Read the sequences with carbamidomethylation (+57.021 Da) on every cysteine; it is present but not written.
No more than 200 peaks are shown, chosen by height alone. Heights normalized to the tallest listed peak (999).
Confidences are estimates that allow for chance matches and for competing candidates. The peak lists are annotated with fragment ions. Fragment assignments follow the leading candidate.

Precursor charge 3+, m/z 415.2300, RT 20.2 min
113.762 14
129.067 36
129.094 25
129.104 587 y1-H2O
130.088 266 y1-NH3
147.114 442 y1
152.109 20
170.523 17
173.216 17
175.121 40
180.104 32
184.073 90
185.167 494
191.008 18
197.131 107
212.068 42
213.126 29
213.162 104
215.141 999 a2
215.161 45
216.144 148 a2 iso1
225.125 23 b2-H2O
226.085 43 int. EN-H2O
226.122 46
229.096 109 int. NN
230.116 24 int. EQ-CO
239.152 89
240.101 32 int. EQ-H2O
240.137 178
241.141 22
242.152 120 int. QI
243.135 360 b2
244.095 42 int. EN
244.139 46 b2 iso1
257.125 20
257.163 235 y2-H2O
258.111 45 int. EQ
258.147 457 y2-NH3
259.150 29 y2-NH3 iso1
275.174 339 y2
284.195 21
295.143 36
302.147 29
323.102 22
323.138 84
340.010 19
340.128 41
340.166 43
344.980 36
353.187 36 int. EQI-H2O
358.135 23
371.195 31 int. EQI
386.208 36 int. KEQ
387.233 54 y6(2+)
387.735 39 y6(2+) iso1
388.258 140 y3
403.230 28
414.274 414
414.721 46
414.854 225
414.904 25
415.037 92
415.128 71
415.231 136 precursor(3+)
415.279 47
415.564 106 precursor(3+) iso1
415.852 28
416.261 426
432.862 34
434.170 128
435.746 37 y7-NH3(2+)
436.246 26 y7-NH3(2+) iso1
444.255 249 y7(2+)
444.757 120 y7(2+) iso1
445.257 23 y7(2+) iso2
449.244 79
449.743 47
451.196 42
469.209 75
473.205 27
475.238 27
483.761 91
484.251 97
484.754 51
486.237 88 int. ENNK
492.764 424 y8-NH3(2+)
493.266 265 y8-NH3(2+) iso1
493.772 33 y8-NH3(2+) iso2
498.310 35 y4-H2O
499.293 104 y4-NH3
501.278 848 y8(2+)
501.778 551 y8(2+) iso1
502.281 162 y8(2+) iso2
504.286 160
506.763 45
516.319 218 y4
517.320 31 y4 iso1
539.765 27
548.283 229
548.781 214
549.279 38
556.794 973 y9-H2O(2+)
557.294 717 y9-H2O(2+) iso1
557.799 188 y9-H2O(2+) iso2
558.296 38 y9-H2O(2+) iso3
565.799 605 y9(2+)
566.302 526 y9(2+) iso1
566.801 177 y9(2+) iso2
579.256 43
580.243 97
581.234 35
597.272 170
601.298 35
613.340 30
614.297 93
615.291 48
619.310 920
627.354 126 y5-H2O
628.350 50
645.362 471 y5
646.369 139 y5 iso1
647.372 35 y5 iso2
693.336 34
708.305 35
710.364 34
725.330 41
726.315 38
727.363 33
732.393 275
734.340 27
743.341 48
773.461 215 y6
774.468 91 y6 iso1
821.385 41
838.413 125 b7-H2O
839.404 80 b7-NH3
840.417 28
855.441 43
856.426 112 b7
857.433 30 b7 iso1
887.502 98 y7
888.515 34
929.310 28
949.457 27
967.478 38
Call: LENNKEQIQK (almost certain)
Modified residues: none | Elemental formula: C52H90N16O19 | Calculated mass: 1242.6568 Da | Cleavages seen: 9 of 9 | From protein: Prefoldin subunit 2 (PFDN2, Q9UHV9) | Location: 90-99 | Measured neutral mass: 1242.668 Da

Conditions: The biological source of the sample is Homo sapiens. Ion dissociation was performed by HCD.